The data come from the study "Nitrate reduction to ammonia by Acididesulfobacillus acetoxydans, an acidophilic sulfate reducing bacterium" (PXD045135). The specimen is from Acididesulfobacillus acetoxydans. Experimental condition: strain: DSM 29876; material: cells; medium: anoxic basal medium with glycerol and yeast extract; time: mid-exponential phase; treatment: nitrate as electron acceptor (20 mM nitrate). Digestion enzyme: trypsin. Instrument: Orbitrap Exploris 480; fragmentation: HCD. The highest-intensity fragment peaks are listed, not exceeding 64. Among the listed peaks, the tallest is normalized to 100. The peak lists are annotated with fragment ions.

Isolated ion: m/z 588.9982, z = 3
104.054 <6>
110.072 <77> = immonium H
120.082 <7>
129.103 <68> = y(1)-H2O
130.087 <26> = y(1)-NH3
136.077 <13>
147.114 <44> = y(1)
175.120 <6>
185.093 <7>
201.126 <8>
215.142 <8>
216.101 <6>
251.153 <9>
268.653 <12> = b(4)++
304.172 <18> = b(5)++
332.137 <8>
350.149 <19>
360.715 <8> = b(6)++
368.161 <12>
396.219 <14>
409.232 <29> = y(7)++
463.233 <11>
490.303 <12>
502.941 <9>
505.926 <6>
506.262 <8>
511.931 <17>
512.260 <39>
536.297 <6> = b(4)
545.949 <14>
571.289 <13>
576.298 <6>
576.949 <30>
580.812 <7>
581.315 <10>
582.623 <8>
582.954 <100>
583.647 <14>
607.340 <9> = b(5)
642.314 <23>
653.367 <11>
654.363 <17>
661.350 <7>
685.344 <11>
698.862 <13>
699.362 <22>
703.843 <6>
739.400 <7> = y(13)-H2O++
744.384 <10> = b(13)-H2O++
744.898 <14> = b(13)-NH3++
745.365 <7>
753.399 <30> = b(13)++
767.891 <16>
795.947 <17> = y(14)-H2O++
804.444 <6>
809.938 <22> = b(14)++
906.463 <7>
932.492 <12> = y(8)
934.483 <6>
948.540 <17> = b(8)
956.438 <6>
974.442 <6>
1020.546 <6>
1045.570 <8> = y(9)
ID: RLEHALLDGREQSLK
Confidence: 99%
Modified residues: none; Theoretical neutral mass: 1763.9642 Da; Matched intensity: 42%; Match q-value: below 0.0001; Protein match: Plasmid pRiA4b ORF-3 protein (DEACI_1711, A0A8S0VY48); Residues whose order the peaks leave open: R1-H4, G9-S13